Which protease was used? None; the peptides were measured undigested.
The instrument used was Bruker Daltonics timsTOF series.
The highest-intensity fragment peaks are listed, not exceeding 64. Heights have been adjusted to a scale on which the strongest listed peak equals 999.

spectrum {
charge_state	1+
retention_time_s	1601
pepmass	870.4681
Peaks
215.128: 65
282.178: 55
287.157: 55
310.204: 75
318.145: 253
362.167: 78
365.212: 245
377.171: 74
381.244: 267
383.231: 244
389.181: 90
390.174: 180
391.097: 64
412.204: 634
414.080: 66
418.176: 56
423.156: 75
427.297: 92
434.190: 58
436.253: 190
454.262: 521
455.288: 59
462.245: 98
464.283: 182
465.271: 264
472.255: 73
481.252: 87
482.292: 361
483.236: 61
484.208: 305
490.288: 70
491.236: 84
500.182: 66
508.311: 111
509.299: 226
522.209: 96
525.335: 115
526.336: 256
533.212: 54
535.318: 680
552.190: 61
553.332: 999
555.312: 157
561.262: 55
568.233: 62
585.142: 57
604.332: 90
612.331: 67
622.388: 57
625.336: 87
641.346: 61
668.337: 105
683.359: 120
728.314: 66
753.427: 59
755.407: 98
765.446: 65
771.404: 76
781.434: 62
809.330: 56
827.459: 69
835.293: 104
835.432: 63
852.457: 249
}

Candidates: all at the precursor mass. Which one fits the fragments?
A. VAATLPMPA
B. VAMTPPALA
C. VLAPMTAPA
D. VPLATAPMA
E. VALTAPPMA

D, that is, VPLATAPMA. b and y ions matched: 4 for A, 3 for B, 3 for C, 9 for D and 4 for E.

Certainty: 99%
Labelled peaks: 282.178 int. PLA; 310.204 b3; 318.145 y3; 381.244 b4; 383.231 int. PLAT; 389.181 y4; 454.262 int. PLATA; 464.283 b5-H2O; 482.292 b5; 525.335 a6; 535.318 b6-H2O; 553.332 b6; 561.262 y6; 753.427 a8; 771.404 y8; 781.434 b8; 852.457 parent-H2O